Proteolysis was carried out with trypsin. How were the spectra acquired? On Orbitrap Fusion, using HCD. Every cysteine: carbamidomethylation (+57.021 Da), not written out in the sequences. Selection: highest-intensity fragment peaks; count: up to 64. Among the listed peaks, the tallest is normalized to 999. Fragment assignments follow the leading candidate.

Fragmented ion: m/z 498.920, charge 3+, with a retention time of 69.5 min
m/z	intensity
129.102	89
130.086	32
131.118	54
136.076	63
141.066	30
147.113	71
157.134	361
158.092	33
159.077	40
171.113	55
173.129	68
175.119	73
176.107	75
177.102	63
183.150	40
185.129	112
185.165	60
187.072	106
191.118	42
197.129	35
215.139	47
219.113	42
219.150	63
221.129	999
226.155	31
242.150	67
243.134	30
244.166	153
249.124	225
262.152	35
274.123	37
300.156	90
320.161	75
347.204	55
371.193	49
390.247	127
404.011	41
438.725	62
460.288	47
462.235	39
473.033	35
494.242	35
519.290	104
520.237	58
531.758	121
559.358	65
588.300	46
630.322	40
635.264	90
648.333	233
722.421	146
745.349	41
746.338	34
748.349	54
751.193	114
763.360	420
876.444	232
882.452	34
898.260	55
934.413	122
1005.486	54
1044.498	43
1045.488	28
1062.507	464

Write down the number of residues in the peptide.
Residue count: 13.

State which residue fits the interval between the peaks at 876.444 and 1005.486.
Observed 129.042, residue mass 129.043, matched to glutamate (E).

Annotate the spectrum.
147.113 (y1 +K), 390.247 (y3 +SR), 519.290 (y4 +E), 648.333 (y5 +E), 763.360 (y6 +D), 876.444 (y7 +I), 438.725 (y7++), 1005.486 (y8 +E), 1062.507 (y9 +G), 531.758 (y9++), 588.300 (y10++ +I), 249.124 (b2 +TF), 320.161 (b3 +A), 129.102 (y1-H2O), 130.086 (y1-NH3), 630.322 (y5-H2O), 745.349 (y6-H2O), 746.338 (y6-NH3), 494.242 (y8-H2O++), 1044.498 (y9-H2O), 1045.488 (y9-NH3), 221.129 (a2), 157.134 (internal AI-CO), 159.077 (internal GE-CO), 171.113 (internal IG), 185.129 (internal AI), 187.072 (internal GE), 191.118 (internal FA-CO), 215.139 (internal EI-CO), 219.113 (internal FA), 242.150 (internal AIG), 243.134 (internal EI), 300.156 (internal IGE), 371.193 (internal AIGE)

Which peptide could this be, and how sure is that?
1. TFAIGEIDEESRK (prob. 99%)

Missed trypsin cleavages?
1, namely after R12.

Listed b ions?
b2 and b3.

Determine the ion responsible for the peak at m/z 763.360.
The identity of the m/z 763.360 peak is y6: the last 6 residues (DEESRK), charge 1+.

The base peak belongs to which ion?
Identity of m/z 221.129: a2 - the first 2 residues (TF), charge 1+, minus CO.